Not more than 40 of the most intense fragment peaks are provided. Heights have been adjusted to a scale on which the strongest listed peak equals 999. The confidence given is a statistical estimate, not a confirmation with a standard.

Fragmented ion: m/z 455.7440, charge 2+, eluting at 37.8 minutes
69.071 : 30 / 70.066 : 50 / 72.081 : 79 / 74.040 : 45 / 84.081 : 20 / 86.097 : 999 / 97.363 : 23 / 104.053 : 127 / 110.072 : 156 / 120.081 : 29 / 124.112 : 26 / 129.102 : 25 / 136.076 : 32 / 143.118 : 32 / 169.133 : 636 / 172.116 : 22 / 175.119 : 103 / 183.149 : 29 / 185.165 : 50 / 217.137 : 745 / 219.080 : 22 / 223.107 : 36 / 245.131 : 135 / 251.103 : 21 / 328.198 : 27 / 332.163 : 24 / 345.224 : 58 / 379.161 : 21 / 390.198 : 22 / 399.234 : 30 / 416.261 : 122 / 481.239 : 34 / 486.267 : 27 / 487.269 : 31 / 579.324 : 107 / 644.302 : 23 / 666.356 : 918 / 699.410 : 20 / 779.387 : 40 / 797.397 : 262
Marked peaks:
- 175.119: y1 +R
- 345.224: y3 +GL
- 416.261: y4 +A
- 579.324: y5 +Y
- 666.356: y6 +S
- 797.397: y7 +M
- 245.131: b2 +IM
- 332.163: b3 +S
- 328.198: y3-NH3
- 399.234: y4-NH3
- 779.387: y7-H2O
- 390.198: y7-H2O++
- 217.137: a2
- 219.080: int(MS)
- 223.107: int(SY-CO)
- 251.103: int(SY)
- 379.161: int(SYAG)
- 86.097: imm(L/I)
- 104.053: imm(M)
- 136.076: imm(Y)
Candidates:
1. IMSYAGLR: 99%
Calculated mass: 909.4742 Da
Backbone bonds with an ion: 6 of 7
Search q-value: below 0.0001
From protein: Oligoendopeptidase, pepF/M3 family (Pden_1832, A1B335)
Organism: Paracoccus denitrificans
Precursor neutral mass: 909.473 Da
Order not fixed by the main ion series: G6-L7

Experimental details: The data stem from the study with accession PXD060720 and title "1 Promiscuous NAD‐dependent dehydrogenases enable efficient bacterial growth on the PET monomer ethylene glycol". This sample is of Paracoccus denitrificans SD1 origin. Experimental condition: material: cells. Protein digestion was performed with trypsin. These are HCD spectra acquired on Orbitrap Exploris 480.